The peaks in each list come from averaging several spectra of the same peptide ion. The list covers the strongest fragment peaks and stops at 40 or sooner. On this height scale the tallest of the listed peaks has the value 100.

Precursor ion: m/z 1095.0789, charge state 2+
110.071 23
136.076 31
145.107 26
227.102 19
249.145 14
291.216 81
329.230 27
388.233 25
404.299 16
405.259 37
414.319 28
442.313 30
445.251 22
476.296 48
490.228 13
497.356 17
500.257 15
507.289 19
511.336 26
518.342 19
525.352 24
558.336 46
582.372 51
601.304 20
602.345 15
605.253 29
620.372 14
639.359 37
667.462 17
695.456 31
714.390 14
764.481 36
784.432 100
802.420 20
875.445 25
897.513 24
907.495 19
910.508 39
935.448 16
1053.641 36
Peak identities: 500.26: y4 | 601.30: y5 | 714.39: y6 | 910.51: y8 | 329.23: b2 | 442.31: b3 | 602.35: b4 | 875.45: b7 | 414.32: a3 | 110.07: imm. H | 145.11: tag ion
Sequences that fit: {"(+144.10)-LALC(+57.02)SADSVAFPVLTHSTR": 0.90}
Monoisotopic mass: 2188.1432 Da
Matched intensity: 23%
Bond coverage: 8 of 18
Order taken from the database: L1-A2, S5-D7, S8-F11, P12-V13, H16-R19

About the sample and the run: Sample from Plasmodium falciparum. MS/MS fragmentation: HCD.